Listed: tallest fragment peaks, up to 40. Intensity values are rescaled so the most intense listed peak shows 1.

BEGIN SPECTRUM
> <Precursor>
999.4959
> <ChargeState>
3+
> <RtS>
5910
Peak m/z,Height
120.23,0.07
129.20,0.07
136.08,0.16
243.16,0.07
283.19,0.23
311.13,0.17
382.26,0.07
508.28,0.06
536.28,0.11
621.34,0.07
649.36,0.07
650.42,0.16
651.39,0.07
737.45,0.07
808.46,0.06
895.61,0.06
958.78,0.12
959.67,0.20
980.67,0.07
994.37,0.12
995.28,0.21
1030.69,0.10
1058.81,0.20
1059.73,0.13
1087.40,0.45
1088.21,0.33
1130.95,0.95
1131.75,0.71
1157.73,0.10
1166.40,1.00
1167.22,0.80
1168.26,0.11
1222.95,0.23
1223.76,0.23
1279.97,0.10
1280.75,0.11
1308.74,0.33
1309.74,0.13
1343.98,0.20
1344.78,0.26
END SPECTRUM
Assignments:
mz,ion
1166.40,y23^2
1130.95,y22^2
1087.40,y21^2
1222.95,y24^2
283.19,a2
1343.98,y27^2
1058.81,y20^2
311.13,b2
650.42,y5
136.08,imm(Y)
958.78,y17^2 or y8-NH3
994.37,y18^2
536.28,b5-NH3
1279.97,y25^2
649.36,b6-NH3
120.23,imm(F)
651.39,y5 isotope
382.26,b3
737.45,b7
Proposed sequence: YFAGNLASGGAAGATSLCFVYPLDFARTR
Assignment confidence: 90%
Elemental formula: C136H202N36O39S
Calculated mass: 2995.4651 Da
Backbone bonds with an ion: 10 of 28
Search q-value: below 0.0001
Precursor neutral mass: 2995.466 Da
Residues the ladder does not order: Y1-F2, G10-A11, A12-D24, F25-R29

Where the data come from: Derived from Mus musculus. Conditions of this sample: strain: TX1072 female embryonic stem cell line or derived clone; material: embryonic stem cell nuclear extract; extract: anti-FLAG immunoprecipitation, on-bead digest. Enzyme used for proteolysis: trypsin. Mass spectrometer: Orbitrap Fusion. Fragmentation method: HCD. Fragments were measured at unit resolution, so match them within 0.5 m/z.